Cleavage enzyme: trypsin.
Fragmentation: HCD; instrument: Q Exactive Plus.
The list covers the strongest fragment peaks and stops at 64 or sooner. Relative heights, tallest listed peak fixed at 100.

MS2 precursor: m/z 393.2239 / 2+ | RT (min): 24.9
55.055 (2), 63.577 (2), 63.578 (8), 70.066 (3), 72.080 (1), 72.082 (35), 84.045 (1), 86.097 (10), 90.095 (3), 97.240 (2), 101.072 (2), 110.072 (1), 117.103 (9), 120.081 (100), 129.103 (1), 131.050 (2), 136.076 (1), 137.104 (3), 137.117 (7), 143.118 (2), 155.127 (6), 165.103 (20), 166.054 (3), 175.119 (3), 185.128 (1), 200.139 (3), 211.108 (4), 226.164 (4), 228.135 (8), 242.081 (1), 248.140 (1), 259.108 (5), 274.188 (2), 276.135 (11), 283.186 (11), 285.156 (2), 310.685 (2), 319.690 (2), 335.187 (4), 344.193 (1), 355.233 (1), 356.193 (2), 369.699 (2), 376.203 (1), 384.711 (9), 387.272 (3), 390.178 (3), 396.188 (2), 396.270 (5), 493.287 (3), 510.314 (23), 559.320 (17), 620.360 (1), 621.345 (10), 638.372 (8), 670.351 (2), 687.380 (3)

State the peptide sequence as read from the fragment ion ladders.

Precursor (2+) at m/z 393.2239: neutral mass 784.433 Da.

From a start of water plus a proton (19.018), the y ions read from the C-terminal end:
y1 155.127: +136.109 = K(+8.01)
y2 226.164: +71.037 = A
y3 283.186: +57.022 = G
y4 396.270: +113.084 = L/I
y5 510.314: +114.044 = N
y6 638.372: +128.058 = Q
The whole peptide (MH+) lies 147.07 above the last y ion, matching F

b ions: N-terminus first, starting mass one proton (1.007):
b2 276.135: +275.128 = maybe F + Q, or K + M(+15.99); order not shown
b3 390.178: +114.043 = N

Match: FQNIGAK[+8.0142], calculated mass 784.432 Da. Caveat: nothing in these steps tells L from I.

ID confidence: 0.99
Peak identities: 155.127 = y(1) | 226.164 = y(2) | 283.186 = y(3) | 396.270 = y(4) | 510.314 = y(5) | 638.372 = y(6) | 319.690 = y(6)(2+) | 276.135 = b(2) | 390.178 = b(3) | 137.117 = y(1)-18 | 493.287 = y(5)-17 | 621.345 = y(6)-17 | 259.108 = b(2)-17 | 248.140 = a(2) | 384.711 = precursor-17(2+) | 200.139 = internal NI-28 | 228.135 = internal NI | 285.156 = internal NIG | 356.193 = internal QNI | 84.045 = imm Q-17 | 86.097 = imm L/I | 101.072 = imm Q | 120.081 = imm F